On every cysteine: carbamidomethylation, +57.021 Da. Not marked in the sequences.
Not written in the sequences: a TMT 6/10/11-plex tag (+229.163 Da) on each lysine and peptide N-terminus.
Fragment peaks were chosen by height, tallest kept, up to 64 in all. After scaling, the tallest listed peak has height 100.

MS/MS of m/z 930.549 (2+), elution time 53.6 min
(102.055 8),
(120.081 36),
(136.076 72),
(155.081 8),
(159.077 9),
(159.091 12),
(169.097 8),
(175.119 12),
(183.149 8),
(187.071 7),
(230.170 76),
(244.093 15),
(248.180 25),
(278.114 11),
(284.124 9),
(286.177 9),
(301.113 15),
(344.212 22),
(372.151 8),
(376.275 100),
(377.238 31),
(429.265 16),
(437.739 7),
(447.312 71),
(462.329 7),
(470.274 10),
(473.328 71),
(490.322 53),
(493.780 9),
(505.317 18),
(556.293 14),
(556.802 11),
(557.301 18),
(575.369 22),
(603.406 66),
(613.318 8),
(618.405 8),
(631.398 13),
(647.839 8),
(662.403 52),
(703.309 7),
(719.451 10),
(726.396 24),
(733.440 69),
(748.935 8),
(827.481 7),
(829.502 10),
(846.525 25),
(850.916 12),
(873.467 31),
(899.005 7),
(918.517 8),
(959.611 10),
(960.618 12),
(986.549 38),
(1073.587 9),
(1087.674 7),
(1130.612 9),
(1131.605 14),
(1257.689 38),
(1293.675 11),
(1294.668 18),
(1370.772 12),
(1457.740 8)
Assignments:
Imm-E: 102.055
Imm-F: 120.081
tag ion: 230.170
y1: 376.275
b1: 377.238
a2: 462.329
y2: 473.328
b2: 490.322
b3: 603.406
y4: 631.398
b5: 829.502
y7: 918.517
y10: 1257.689
y11: 1370.772
ID: FILPELTGESAPK
Match confidence: secure, 99%
Other contenders: none found
Modifications: only the fixed ones
Chemical formula: C81[13C]8H144N16[15N]2O24
Calculated mass: 1859.0810 Da
Intensity explained: 38%
Observed mass: 1859.083 Da
Residues whose order the peaks leave open: P4-E5, T7-E9, S10-A11

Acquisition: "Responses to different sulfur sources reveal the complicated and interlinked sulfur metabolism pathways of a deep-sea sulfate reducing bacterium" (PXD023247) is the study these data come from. The sample was taken from Oceanidesulfovibrio marinus. Proteolysis was carried out with trypsin. Spectra were acquired by HCD fragmentation; the instrument was Q Exactive Plus.